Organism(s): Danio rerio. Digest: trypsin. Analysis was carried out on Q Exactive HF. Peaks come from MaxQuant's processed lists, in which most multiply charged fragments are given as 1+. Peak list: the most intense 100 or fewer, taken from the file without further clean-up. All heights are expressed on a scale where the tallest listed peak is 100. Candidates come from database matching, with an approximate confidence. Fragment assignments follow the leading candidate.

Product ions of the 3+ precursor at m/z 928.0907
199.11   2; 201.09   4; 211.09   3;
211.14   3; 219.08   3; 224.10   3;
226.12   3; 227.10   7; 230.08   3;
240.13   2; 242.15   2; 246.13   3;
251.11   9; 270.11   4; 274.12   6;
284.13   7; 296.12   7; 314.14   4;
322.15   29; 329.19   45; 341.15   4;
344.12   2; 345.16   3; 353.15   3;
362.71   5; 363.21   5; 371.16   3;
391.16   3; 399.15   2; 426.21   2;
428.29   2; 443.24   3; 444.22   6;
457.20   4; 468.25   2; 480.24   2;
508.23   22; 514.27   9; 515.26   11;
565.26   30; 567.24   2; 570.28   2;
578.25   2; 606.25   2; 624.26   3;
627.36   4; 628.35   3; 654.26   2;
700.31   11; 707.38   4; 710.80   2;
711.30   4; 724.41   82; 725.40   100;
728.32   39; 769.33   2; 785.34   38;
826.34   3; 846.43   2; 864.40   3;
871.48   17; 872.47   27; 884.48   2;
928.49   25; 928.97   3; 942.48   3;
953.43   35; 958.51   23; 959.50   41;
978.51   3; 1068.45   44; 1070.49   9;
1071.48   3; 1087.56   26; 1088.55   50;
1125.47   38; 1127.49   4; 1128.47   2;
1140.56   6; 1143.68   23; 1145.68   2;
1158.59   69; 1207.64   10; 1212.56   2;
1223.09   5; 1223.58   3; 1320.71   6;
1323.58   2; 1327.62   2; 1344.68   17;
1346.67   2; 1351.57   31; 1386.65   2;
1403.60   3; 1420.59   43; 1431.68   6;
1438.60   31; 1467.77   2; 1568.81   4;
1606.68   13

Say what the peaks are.
mz,ion
329.19,y3
443.24,y4
514.27,y5
627.36,y6
724.41,y7
362.71,y7^2+
871.48,y8
958.51,y9
1087.56,y10
1158.59,y11
1344.68,y12
251.11,b2
322.15,b3
508.23,b4
565.26,b5
728.32,b6
785.34,b7
953.43,b9
1068.45,b10
1125.47,b11
1351.57,b13
1438.60,b14
426.21,y4-NH3
707.38,y7-NH3
1420.59,b14-H2O
710.80,b14-H2O^2+
1606.68,b15-H2O
480.24,a4
1323.58,a13
199.11,internal PE-CO
201.09,internal AE
211.14,internal PI
226.12,internal GPA
227.10,internal PE
246.13,internal SW-CO
270.11,internal DGP
274.12,internal SW
284.13,internal PAD
296.12,internal PES-H2O
314.14,internal PES
341.15,internal GPAD
345.16,internal SWA
371.16,internal GPES
399.15,internal DGPE
567.24,internal PADGPE

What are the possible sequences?
1) (ac)-AHAWGYGPADGPESWAESFPIANGPR [near certain, 99%]